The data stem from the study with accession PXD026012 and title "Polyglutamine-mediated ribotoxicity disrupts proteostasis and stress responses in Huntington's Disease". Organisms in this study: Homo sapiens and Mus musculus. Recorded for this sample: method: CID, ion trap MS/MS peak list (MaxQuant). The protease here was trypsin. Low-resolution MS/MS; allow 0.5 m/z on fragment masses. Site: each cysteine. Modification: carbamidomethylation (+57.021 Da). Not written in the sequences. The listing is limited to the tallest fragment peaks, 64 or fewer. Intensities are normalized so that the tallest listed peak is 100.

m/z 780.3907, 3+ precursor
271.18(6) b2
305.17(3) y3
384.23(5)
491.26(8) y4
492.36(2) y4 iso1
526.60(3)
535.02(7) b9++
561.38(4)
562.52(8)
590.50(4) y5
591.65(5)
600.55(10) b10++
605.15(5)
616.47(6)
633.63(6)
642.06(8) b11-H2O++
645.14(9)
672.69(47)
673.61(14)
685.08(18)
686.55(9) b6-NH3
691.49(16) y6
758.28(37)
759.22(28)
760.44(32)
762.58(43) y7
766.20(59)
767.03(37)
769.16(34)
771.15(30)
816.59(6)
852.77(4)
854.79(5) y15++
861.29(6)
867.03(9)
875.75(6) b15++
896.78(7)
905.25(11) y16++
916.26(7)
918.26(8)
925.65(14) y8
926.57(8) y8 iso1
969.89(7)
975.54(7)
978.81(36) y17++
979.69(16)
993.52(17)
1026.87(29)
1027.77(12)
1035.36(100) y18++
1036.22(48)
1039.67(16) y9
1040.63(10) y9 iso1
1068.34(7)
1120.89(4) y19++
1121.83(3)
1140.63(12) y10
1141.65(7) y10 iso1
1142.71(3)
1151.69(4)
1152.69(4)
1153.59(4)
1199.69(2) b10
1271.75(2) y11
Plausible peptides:
1) VK[Carbamyl]LFTAHNNMTNYATVWASK (prob. 0.55)
2) [Carbamyl]-VKLFTAHNNMTNYATVWASK (prob. 0.35)
Observed mass: 2338.150 Da